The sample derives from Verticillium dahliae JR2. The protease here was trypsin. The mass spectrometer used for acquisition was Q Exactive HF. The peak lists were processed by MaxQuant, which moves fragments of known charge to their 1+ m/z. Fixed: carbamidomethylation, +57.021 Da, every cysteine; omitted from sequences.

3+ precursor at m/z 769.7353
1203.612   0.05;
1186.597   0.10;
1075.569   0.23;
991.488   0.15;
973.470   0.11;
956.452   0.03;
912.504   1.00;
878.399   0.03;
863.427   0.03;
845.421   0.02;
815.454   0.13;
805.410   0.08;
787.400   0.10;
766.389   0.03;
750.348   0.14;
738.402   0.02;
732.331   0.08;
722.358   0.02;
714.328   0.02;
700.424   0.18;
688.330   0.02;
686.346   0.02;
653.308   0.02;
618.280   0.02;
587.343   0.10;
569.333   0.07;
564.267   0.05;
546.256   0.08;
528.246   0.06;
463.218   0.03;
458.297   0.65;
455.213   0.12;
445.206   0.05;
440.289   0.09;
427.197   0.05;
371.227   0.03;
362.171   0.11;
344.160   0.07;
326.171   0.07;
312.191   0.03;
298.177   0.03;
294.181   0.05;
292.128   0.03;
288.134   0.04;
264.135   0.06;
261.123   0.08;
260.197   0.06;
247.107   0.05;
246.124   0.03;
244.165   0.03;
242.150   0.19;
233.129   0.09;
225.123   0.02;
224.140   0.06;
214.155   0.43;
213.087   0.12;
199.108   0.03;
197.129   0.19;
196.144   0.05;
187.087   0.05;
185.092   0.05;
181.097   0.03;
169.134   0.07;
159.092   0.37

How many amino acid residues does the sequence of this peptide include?
Peptide length = 19 residues.

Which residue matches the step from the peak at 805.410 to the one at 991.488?
The observed gap, 186.078, agrees with the residue mass of tryptophan (W), 186.079.

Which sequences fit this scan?
QIPYTTTWIQYPDIEPTLK (99%)

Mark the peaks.
Imm-W = 159.092 | internal PT-H2O = 181.097 | internal PD-CO = 185.092 | internal PT = 199.108 | internal PD = 213.087 | a2 = 214.155 | b2-H2O = 224.140 | b2-NH3 = 225.123 | internal PY-CO = 233.129 | b2 = 242.150 | y2 = 260.197 | internal PY = 261.123 | internal QY-CO = 264.135 | internal TW = 288.134 | internal QY = 292.128 | internal PTL-H2O = 294.181 | internal PTL = 312.191 | internal PDI = 326.171 | internal PYT-H2O = 344.160 | internal PYT = 362.171 | y4-H2O = 440.289 | internal PDIE = 455.213 | y4 = 458.297 | internal PYTT = 463.218 | internal PYTTT = 564.267 | y5-H2O = 569.333 | y5 = 587.343 | b6-H2O = 686.346 | y6 = 700.424 | internal PYTTTW = 750.348 | b7-H2O = 787.400 | b7 = 805.410 | y7 = 815.454 | y8 = 912.504 | b8-H2O = 973.470 | b8 = 991.488 | y9 = 1075.569 | y10-NH3 = 1186.597